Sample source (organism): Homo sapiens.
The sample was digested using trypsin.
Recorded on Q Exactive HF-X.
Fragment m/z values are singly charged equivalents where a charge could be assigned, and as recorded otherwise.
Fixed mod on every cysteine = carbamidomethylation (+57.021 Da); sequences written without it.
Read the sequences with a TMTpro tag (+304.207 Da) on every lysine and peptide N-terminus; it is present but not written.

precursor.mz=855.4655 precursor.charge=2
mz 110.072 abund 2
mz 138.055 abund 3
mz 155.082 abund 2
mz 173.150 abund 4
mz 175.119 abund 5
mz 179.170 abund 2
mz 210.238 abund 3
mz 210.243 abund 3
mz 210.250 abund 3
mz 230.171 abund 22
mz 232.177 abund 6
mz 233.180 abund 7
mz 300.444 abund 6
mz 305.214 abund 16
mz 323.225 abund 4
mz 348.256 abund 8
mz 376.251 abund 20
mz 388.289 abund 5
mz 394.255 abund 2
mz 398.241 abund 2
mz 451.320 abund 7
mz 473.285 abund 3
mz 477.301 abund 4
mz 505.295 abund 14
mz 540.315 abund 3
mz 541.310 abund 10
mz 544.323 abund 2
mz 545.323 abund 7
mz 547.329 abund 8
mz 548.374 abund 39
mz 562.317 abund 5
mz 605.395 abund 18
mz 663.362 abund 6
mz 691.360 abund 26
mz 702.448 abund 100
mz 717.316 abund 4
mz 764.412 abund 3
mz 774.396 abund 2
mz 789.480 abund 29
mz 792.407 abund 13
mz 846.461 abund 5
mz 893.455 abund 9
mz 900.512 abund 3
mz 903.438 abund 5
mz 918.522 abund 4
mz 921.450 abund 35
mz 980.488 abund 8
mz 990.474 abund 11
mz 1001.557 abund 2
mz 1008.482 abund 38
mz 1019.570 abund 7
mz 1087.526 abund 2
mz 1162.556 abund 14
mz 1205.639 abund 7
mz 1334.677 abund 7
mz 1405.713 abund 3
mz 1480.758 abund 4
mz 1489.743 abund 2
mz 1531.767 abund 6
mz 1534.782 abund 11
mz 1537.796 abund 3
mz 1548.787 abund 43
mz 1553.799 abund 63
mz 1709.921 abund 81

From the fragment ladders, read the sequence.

The neutral mass is 1708.916 Da for the 2+ precursor at m/z 855.4655.

y ladder (C-terminus first), start = water + proton (19.018):
y1 451.320: +432.302 = K(+304.21)
y2 548.374: +97.054 = P
y3 605.395: +57.021 = G
y4 702.448: +97.053 = P
y5 789.480: +87.032 = S
y6 918.522: +129.042 = E
y7 1019.570: +101.048 = T
y? 1205.639: +186.069 = a gap that fits W, or A + D, or E + G (order open)
y? 1334.677: +129.038 = E
Difference between MH+ and the last y ion: 375.25 = A with the terminal +304.21

Reading the b ions from the N-terminus, with a proton (1.007) as the start:
b1 376.251: +375.244 = A with the terminal +304.21
b2 505.295: +129.044 = E
b3 562.317: +57.022 = G
b4 691.360: +129.043 = E
b5 792.407: +101.047 = T
b6 921.450: +129.043 = E
b7 1008.482: +87.032 = S
b9 1162.556: +154.074 = a gap that fits G + P (order open)
Final b -> MH+ less water: 529.36 = a gap that fits K(+304.21) + P (order open)

Peptide: AEGETESPGPK | calculated mass: 1708.913 Da.

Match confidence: secure
Peak annotations: {"y4": 702.448, "precursor": 1709.921, "y2": 548.374, "b7": 1008.482, "b6": 921.450, "y5": 789.480, "b4": 691.360, "b1": 376.251, "y3": 605.395, "intact tag": 305.214, "b9": 1162.556, "b2": 505.295, "b5": 792.407, "b7-H2O": 990.474, "a6": 893.455, "a1": 348.256, "a7": 980.488, "y7": 1019.570, "y10": 1334.677, "y1": 451.320, "y9": 1205.639, "a4": 663.362, "precursor-H2O^2": 846.461, "b6-H2O": 903.438, "b3": 562.317, "y6": 918.522, "a2": 477.301, "a5": 764.412, "y6-H2O": 900.512, "b5-H2O": 774.396, "y7-H2O": 1001.557, "int PG": 155.082, "b8-H2O": 1087.526}